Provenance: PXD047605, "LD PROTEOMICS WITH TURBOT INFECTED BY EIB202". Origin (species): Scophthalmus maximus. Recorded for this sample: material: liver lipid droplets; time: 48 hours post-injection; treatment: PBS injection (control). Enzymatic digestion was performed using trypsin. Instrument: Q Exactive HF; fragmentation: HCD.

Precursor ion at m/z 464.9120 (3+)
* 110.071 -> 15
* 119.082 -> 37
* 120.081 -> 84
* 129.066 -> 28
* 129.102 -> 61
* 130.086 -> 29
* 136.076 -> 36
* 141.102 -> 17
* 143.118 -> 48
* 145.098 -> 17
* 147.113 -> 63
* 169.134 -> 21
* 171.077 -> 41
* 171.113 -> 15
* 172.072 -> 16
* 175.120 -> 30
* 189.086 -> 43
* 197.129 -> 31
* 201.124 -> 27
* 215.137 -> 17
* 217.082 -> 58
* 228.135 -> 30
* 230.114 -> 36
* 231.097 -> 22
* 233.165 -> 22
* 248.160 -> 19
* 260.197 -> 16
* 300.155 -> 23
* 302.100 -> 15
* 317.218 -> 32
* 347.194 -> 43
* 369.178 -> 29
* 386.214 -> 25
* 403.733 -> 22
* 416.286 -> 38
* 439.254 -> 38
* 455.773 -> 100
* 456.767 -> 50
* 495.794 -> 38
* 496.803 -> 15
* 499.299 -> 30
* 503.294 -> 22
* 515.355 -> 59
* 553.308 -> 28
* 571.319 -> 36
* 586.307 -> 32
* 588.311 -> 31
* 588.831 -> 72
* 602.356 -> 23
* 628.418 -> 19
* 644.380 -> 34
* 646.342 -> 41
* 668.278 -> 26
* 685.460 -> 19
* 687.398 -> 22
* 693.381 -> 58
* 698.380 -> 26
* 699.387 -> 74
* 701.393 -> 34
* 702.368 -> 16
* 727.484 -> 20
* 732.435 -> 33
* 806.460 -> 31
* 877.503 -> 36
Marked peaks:
175.12 y(1) +R
386.21 y(3) +NP
499.30 y(4) +I
693.38 y(5) +H(+57.02)
347.19 y(5)++
806.46 y(6) +L
403.73 y(6)++
877.50 y(7) +A
439.25 y(7)++
495.79 y(8)++ +I
553.31 y(9)++ +D
588.83 y(10)++ +A
646.34 y(11)++ +D
217.08 b(2) +TD
189.09 a(2)
300.16 int ADI
302.10 int DAD
110.07 imm H
Sequence: TDADIALH(+57.02)INPR
Estimated probability: 90%
Other possibilities: -
Elemental formula: C59H97N19O20 | Calculated mass: 1391.7157 Da | Bond coverage: 10 of 11 | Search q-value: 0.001 | Neutral mass: 1391.714 Da | Residues the ladder does not order: N10-P11